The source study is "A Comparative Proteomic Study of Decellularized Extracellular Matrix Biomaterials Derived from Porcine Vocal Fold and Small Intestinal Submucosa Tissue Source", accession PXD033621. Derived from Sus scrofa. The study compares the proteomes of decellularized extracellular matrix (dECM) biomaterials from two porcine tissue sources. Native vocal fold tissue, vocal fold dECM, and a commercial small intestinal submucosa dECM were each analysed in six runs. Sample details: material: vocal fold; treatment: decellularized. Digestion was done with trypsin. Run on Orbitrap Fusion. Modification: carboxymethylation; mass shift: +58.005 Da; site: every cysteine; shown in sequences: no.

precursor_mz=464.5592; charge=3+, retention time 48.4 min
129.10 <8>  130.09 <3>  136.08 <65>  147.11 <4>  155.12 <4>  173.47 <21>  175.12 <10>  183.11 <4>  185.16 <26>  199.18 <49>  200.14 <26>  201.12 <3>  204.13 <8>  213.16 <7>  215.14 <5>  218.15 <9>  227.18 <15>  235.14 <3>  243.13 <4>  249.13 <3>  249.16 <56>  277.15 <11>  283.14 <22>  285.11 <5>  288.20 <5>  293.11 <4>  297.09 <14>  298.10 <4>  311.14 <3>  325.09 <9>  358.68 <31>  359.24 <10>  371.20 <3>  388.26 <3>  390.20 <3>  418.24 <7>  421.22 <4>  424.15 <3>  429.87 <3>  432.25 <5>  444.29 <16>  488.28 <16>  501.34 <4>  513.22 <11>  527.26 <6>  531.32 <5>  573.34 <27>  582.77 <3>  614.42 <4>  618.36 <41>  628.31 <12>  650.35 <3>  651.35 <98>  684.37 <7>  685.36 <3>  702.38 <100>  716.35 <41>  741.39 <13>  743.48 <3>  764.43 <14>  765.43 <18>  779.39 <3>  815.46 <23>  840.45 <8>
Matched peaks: 129.10 y1-H2O, 130.09 y1-NH3, 136.08 immonium Y, 147.11 y1, 200.14 a2, 201.12 y2-NH3, 218.15 y2, 371.20 y7++, 390.20 y4, 527.26 y5, 582.77 y10++, 628.31 y6, 741.39 y7, 840.45 y8
ID: NICYVITHGDAK
Reliability: very high
Modifications: only the fixed ones
Precursor mass error: +0.5 ppm
Cleavages seen: 8 of 11
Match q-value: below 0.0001
Apparently also in the isolation window: YLYEIAR [z=2] - 175.12 y1, 277.15 b2, 359.24 y3, 488.28 y4, 651.35 y5, 764.43 y6